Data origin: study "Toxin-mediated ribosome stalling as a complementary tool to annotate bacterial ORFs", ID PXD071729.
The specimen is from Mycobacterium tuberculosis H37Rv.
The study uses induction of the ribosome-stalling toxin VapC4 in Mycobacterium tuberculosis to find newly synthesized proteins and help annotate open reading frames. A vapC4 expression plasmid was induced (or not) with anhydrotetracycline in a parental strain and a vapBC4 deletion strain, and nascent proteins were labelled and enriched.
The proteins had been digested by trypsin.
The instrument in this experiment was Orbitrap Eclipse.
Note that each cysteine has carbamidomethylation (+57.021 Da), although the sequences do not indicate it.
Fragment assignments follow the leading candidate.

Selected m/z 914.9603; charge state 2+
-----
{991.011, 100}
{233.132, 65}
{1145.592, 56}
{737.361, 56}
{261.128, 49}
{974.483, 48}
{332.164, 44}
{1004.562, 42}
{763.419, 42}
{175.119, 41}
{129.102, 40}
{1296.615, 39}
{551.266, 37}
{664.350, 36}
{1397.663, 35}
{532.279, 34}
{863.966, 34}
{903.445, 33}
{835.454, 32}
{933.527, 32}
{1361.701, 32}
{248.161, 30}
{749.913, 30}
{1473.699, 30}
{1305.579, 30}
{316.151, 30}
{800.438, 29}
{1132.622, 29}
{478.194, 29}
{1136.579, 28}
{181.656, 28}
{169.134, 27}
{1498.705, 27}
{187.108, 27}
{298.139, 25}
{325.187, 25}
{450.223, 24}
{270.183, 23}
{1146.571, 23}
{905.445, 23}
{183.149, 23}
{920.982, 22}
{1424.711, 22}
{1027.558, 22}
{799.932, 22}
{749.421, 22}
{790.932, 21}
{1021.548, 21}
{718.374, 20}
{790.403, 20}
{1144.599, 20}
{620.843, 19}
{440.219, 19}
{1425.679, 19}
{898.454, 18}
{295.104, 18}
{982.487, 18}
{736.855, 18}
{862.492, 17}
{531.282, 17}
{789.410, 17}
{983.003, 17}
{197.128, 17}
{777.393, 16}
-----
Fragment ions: 175.119 y1; 718.374 y6; 789.410 y7; 903.445 y8; 974.483 y9; 1144.599 y11; 736.855 y14++; 270.183 b3; 1397.663 b15
Sequences that fit:
1. LGVSPACGLANATGQWAR (prob. 0.90)
Formula: C78H125N25O24S
Calculated monoisotopic mass: 1827.9050 Da
Precursor error: +0.6 ppm
Share of listed intensity explained: 13%
Cleavages seen: 9 of 17
Taxon: Mycobacterium tuberculosis
Precursor neutral mass: 1827.906 Da